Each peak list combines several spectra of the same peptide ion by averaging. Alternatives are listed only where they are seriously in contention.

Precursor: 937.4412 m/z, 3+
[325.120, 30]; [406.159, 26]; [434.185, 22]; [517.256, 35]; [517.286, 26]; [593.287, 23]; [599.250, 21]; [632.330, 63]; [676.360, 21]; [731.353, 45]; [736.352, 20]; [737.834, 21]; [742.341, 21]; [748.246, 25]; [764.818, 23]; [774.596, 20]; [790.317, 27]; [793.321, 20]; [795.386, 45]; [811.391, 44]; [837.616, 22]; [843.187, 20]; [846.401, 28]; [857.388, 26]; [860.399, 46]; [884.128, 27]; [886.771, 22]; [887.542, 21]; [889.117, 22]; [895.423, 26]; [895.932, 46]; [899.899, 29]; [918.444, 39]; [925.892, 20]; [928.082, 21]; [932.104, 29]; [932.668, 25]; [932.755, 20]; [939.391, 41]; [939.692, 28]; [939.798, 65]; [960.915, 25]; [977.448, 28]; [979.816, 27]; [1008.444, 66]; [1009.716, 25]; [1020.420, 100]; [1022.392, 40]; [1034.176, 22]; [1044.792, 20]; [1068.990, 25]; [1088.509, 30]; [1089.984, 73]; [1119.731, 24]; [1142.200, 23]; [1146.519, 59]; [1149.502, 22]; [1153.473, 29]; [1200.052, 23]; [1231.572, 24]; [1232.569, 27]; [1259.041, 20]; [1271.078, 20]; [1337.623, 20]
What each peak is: 517.256 -> y4; 731.353 -> y6 +DV; 860.399 -> y7 +E; 1020.420 -> y8 +C(cam); 1008.444 -> y17(2+); 1089.984 -> y18(2+) +Y; 1146.519 -> y19(2+) +L; 1231.572 -> y21(2+) +GL; 406.159 -> b4; 632.330 -> b6 +LL; 795.386 -> b7 +Y; 846.401 -> b15(2+); 895.932 -> b16(2+) +V; 1232.569 -> b11-NH3
Possible sequences:
1. SNFGLLYPYGHEELAVC(cam)EDVDQVR [90%]
Calculated monoisotopic mass: 2809.3017 Da
Cleavages seen: 10 of 23
Stretches of unproven order: S1-F3, P8-A15, D19-V20, D21-R24

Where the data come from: Sample origin: Zea mays. Peptides were fragmented with CID.